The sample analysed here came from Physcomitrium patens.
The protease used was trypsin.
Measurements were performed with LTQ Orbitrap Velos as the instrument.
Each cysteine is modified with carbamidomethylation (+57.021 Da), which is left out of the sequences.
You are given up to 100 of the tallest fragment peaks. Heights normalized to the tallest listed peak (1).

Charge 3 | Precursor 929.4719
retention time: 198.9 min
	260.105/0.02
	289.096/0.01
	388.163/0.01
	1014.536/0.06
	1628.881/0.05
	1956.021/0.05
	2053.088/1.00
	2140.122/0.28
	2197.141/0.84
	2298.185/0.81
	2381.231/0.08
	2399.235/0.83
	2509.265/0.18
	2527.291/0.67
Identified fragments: 2053.088 is y20, 2197.141 is y22, 2399.235 is y24, 2298.185 is y23, 2527.291 is y25, 2140.122 is y21, 2509.265 is y25-H2O, 2381.231 is y24-H2O, 1014.536 is y10, 1956.021 is y19, 1628.881 is y15, 260.105 is b2, 289.096 is int CQ, 388.163 is b3
Suggested sequence: VCQTTGSPVGGNPFRLTSPAGNINSVR [90%]
Theoretical neutral mass: 2785.3930 Da
Error: +0.3 ppm
Protein: Uncharacterized protein (LOC112278633, A0A2K1I9Q9)
Location: 124-150
Observed mass: 2785.394 Da
Order not shown by the fragments: V1-C2, V9-N12, P13-T17, S18-R27